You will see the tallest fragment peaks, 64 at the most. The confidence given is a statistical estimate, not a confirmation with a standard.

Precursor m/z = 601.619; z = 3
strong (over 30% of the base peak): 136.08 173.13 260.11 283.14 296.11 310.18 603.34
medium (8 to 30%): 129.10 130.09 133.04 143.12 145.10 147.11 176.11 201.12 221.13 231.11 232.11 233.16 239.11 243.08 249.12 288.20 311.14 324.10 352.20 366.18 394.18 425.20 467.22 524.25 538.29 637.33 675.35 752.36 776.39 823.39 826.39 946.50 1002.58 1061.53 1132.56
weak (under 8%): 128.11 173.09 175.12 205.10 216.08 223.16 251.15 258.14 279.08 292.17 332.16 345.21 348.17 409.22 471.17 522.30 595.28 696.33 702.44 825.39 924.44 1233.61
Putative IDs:
  VC[Carbamidomethyl]YFTAN[Deamidated]GITHIDYK [99%]
PTMs: carbamidomethylation on C2 and deamidation on N7 | Elemental formula: C82H119N19O25S | Monoisotopic mass: 1801.8345 Da | Bond coverage: 11 of 14 | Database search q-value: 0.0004 | Organism: Staphylococcus aureus | Measured neutral mass: 1801.835 Da
Explained peaks:
129.10 → y1-H2O
130.09 → y1-NH3
133.04 → immonium C(cam)
136.08 → immonium Y
147.11 → y1
232.11 → a2
260.11 → b2
292.17 → y2-H2O
310.18 → y2
352.20 → internal-ITH
366.18 → internal-HID
409.22 → internal-GITH
425.20 → y3
467.22 → internal-THID
471.17 → internal-C[Carbamidomethyl]YF
538.29 → y4
675.35 → y5
776.39 → y6
946.50 → y8
1061.53 → y9
1132.56 → y10
1233.61 → y11

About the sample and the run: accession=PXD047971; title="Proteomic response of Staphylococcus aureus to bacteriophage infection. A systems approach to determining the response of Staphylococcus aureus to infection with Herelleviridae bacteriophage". The sample is from Staphylococcus aureus. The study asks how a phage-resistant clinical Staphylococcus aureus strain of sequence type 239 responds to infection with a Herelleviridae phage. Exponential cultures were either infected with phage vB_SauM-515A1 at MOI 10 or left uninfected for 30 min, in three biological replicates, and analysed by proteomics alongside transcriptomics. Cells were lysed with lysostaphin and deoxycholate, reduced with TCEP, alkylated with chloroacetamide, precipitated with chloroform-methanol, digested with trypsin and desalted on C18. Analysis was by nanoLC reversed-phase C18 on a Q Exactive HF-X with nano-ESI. The sample: strain: SA191REV (sequence type 239); material: cells; medium: LB. Protein cleavage by trypsin.